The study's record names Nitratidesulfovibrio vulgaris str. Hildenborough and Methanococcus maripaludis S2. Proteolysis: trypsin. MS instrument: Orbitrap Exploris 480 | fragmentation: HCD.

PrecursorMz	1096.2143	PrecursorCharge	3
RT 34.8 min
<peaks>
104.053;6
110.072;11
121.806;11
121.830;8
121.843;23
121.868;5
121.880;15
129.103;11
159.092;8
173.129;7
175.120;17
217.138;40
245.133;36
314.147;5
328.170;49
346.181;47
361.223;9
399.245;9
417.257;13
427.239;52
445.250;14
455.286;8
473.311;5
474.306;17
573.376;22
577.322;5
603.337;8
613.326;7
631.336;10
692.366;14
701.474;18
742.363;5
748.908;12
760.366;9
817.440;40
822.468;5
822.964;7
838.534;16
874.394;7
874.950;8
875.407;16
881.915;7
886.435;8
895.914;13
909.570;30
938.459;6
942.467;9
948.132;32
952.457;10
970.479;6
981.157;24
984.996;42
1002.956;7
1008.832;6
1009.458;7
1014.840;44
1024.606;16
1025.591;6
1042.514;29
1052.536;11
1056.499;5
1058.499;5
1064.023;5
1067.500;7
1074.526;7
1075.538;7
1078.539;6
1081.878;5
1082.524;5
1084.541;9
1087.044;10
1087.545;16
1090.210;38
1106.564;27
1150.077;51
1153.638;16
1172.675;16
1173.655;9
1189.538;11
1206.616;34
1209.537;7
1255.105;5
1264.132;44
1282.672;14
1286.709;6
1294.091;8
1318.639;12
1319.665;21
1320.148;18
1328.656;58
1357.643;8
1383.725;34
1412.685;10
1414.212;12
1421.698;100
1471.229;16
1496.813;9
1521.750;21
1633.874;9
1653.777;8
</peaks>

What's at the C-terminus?
Arginine, written R.

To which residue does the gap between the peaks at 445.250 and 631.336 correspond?
The two peaks differ by 186.086; this matches tryptophan (W), residue mass 186.079.

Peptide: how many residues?
It has 28 residues.

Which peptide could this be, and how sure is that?
MLTVWEDLSKDGYDHLTEEDAHKVLSVR [near certain]

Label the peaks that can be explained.
104.053 [Imm-M], 110.072 [Imm-H], 159.092 [Imm-W], 175.120 [y1], 217.138 [a2], 245.133 [b2], 328.170 [b3-H2O], 346.181 [b3], 361.223 [y3], 417.257 [a4], 427.239 [b4-H2O], 445.250 [b4], 455.286 [y8(2+)], 474.306 [y4], 573.376 [y5], 577.322 [y10(2+)], 603.337 [a5], 613.326 [b5-H2O], 631.336 [b5], 692.366 [y12(2+)], 701.474 [y6], 742.363 [b6-H2O], 748.908 [y13(2+)], 760.366 [b6], 817.440 [y14(2+)], 838.534 [y7], 874.950 [y15(2+)], 875.407 [b7], 895.914 [b15(2+)], 909.570 [y8], 952.457 [b16(2+)], 970.479 [b8-H2O], 981.157 [y25(3+)], 984.996 [y17(2+)], 1014.840 [y26(3+)], 1024.606 [y9], 1042.514 [y18(2+)], 1052.536 [y27(3+)], 1058.499 [b18-H2O(2+)], 1067.500 [b18(2+)], 1090.210 [p-H2O(3+)], 1106.564 [y19(2+)], 1150.077 [y20(2+)], 1153.638 [y10], 1189.538 [b20(2+)], 1206.616 [y21(2+)], 1255.105 [y22-H2O(2+)], 1264.132 [y22(2+)], 1282.672 [y11], 1318.639 [b11], 1319.665 [y23-H2O(2+)], 1320.148 [y23-NH3(2+)], 1328.656 [y23(2+)], 1357.643 [b23(2+)], 1383.725 [y12], 1412.685 [y24-H2O(2+)], 1421.698 [y24(2+)], 1471.229 [y25(2+)], 1496.813 [y13], 1521.750 [y26(2+)], 1633.874 [y14], 1653.777 [b14]